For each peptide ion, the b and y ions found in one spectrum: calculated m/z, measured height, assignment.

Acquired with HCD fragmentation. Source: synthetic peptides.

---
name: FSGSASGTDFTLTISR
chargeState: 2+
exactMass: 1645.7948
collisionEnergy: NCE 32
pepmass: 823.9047
mz_values: [175.119,235.108,262.151,292.129,375.235,379.161,450.198,476.283,537.230,589.367,594.252,690.414,695.299,810.326,837.483,952.510,1053.557,1110.579,1197.611,1268.648,1355.680,1412.702,1499.734]
intensity_values: [15.0,38.0,35.0,8.0,23.0,13.0,8.0,42.0,3.0,23.0,2.0,33.0,1.0,2.0,47.0,38.0,26.0,79.0,100.0,34.0,9.0,17.0,5.0]
label: ["y1","b2","y2","b3","y3","b4","b5","y4","b6","y5","b7","y6","b8","b9","y7","y8","y9","y10","y11","y12","y13","y14","y15"]

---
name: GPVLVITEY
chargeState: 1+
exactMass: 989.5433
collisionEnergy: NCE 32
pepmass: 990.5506
mz_values: [155.081,182.081,254.150,311.124,367.234,412.171,466.302,525.255,579.386,680.434,809.477]
intensity_values: [30.0,3.0,100.0,5.0,100.0,7.0,82.0,2.0,9.0,4.0,1.0]
label: ["b2","y1","b3","y2","b4","y3","b5","y4","b6","b7","b8"]

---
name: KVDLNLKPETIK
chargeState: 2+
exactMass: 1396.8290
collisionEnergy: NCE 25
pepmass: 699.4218
mz_values: [147.113,228.171,260.197,343.198,361.245,456.282,528.327,569.827,570.325,585.840,587.340,626.369,635.374,683.409,715.435,811.504,828.519,942.562,1037.599,1055.646,1138.647,1170.673,1251.731,1269.741]
intensity_values: [23.0,13.0,13.0,26.0,14.0,14.0,5.0,12.0,15.0,80.0,85.0,51.0,100.0,41.0,45.0,52.0,16.0,37.0,15.0,42.0,8.0,47.0,20.0,19.0]
label: ["y1","b2","y2","b3","y3","b4","y9^2","b10^2","b5","y10^2","y5","b11^2","y11^2","b6","y6","b7","y7","y8","b9","y9","b10","y10","b11","y11"]

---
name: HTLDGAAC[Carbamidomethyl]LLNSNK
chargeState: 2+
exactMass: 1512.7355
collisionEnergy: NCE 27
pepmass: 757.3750
mz_values: [239.114,261.156,348.188,352.198,462.231,467.225,575.315,595.283,666.321,826.351,848.429,919.467,939.435,1047.525,1052.519,1162.552,1166.562,1275.636,1376.684]
intensity_values: [100.0,8.3,16.7,8.3,33.3,33.3,16.7,16.7,16.7,8.3,16.7,25.0,16.7,41.7,25.0,33.3,8.3,75.0,33.3]
label: ["b2","y2","y3","b3","y4","b4","y5","b6","b7","b8","y7","y8","b9","y10","b10","y11","b11","y12","y13"]

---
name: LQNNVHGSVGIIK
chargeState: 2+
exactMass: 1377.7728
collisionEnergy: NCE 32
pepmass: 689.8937
mz_values: [147.113,242.150,260.197,503.757,569.322,673.424,706.363,810.483,850.417,909.552,1006.506,1023.595,1119.591,1137.637]
intensity_values: [64.0,33.0,33.0,18.0,48.0,54.0,18.0,100.0,20.0,17.0,32.0,35.0,58.0,39.0]
label: ["y1","b2","y2","b10^2","y11^2","y7","b6","y8","b8","y9","b10","y10","b11","y11"]

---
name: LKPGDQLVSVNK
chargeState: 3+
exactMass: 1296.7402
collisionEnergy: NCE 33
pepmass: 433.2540
mz_values: [147.113,242.186,261.156,273.666,320.177,360.224,447.256,528.788,546.325,592.835,639.346,659.409,752.430,787.467,902.494,959.516]
intensity_values: [14.0,19.0,75.0,3.0,3.0,20.0,100.0,16.0,66.0,5.0,27.0,13.0,13.0,2.0,3.0,9.0]
label: ["y1","b2","y2","y5^2","b6^2","y3","y4","y10^2","y5","y11^2","b6","y6","b7","y7","y8","y9"]

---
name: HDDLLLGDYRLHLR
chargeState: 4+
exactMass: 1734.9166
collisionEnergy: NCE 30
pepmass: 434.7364
mz_values: [175.119,253.093,286.508,288.203,343.858,368.120,381.552,425.262,429.259,481.204,486.772,515.283,538.346,571.825,594.288,628.367]
intensity_values: [13.0,7.0,2.0,4.0,2.0,29.0,2.0,3.0,100.0,63.0,8.0,82.0,5.0,73.0,29.0,4.0]
label: ["y1","b2","y6^3","y2","y8^3","b3","y9^3","y3","y6^2","b4","y7^2","y8^2","y4","y9^2","b5","y10^2"]

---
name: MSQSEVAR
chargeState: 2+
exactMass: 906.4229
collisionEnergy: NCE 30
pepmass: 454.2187
mz_values: [175.119,219.080,246.156,345.182,345.224,347.138,388.698,474.267,561.299,689.358,776.390]
intensity_values: [13.0,18.0,17.0,4.0,19.0,3.0,3.0,22.0,100.0,52.0,94.0]
label: ["y1","b2","y2","y6^2","y3","b3","y7^2","y4","y5","y6","y7"]

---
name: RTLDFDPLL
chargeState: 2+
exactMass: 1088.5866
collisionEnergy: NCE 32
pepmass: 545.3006
mz_values: [132.102,245.186,342.239,371.240,374.685,423.211,486.267,633.336,748.362,845.415,958.499]
intensity_values: [7.0,3.0,6.0,2.0,3.0,12.0,13.0,12.0,100.0,17.0,12.0]
label: ["y1","y2","y3","b3","b6^2","b7^2","b4","b5","b6","b7","b8"]

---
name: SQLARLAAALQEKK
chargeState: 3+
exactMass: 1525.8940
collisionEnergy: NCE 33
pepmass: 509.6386
mz_values: [147.113,216.098,275.208,278.664,323.200,329.182,335.206,358.719,370.724,394.237,404.250,406.243,441.761,498.303,532.309,556.320,564.348,599.867,645.393,656.409,669.404,716.430,720.438,740.441,787.467,811.478,858.504,882.516,995.600]
intensity_values: [11.0,52.0,18.0,5.0,5.0,3.0,4.0,4.0,4.0,3.0,6.0,3.0,2.0,3.0,9.0,5.0,3.0,31.0,10.0,100.0,4.0,9.0,4.0,4.0,9.0,5.0,2.0,6.0,1.0]
label: ["y1","b2","y2","b5^2","y5^2","b3","b6^2","y6^2","b7^2","y7^2","y3","b8^2","b9^2","b10^2","y4","b5","y10^2","y11^2","y5","y12^2","b6","y6","y13^2","b7","y7","b8","y8","b9","b10"]

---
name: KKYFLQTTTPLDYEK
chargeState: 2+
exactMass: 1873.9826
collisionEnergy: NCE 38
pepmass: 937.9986
mz_values: [147.113,257.197,276.155,420.261,439.219,554.246,567.329,667.330,680.413,764.383,808.472,865.430,909.519,1067.526,1111.615]
intensity_values: [56.3,46.9,31.2,23.4,54.7,42.2,15.6,6.2,15.6,100.0,7.8,18.7,10.9,21.9,10.9]
label: ["y1","b2","y2","b3","y3","y4","b4","y5","b5","y6","b6","y7","b7","y9","b9"]